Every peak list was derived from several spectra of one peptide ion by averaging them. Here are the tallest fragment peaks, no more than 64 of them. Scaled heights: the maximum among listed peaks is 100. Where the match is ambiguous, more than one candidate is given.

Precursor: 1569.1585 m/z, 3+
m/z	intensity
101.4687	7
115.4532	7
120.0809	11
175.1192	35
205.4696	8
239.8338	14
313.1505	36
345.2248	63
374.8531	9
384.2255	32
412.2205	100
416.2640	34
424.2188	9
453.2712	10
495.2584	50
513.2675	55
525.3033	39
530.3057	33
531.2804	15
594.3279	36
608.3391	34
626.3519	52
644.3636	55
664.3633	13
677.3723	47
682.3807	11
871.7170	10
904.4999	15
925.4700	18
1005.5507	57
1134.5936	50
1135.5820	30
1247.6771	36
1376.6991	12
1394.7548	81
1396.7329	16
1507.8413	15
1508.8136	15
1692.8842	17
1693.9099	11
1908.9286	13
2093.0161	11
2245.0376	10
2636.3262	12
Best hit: TGSLTALPIIETQAGDVSAFVPTN(deam)VISITDGQIFLETNLFNAGIR
Est. probability: 0.90
Chemical formula: C211H338N52O69; Monoisotopic mass: 4704.4538 Da; Intensity explained: 59%; Backbone bonds with an ion: 14 of 44; Taxon: Escherichia coli
Peaks accounted for:
* 120.0809 = F immonium
* 175.1192 = y1
* 345.2248 = y3
* 416.2640 = y4
* 453.2712 = internal PIIE
* 513.2675 = b6-H2O
* 530.3057 = y5
* 531.2804 = b6
* 626.3519 = b7-H2O
* 644.3636 = b7
* 677.3723 = y6
* 682.3807 = internal PIIETQ
* 904.4999 = y8
* 1005.5507 = y9
* 1134.5936 = y10
* 1135.5820 = y10 isotope
* 1247.6771 = y11
* 1394.7548 = y12
* 1507.8413 = y13
* 1692.8842 = y15
* 1693.9099 = y15 isotope

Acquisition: The biological material was derived from Escherichia coli. The peptide ions were fragmented by HCD.